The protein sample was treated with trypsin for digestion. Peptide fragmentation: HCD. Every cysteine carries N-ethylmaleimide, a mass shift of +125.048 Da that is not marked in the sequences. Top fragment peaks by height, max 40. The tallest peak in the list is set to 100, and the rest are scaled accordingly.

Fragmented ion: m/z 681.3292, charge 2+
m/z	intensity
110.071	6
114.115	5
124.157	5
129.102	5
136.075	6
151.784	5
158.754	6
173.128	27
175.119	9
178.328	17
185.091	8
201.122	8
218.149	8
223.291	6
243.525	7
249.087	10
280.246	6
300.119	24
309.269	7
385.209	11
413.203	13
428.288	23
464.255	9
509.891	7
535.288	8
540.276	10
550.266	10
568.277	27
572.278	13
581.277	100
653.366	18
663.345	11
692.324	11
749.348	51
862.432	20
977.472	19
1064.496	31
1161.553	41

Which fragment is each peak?
y1 (175.119), y6 (692.324), y7 (749.348), y8 (862.432), y9 (977.472), y10 (1064.496), y11 (1161.553), y11²⁺ (581.277), b2 (201.122), b4 (385.209), y11-H2O²⁺ (572.278), a2 (173.128), internal-PS (185.091), internal-PSD (300.119), internal-LPSD (413.203)

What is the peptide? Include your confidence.
SLPSDLGSSDLDR (99%)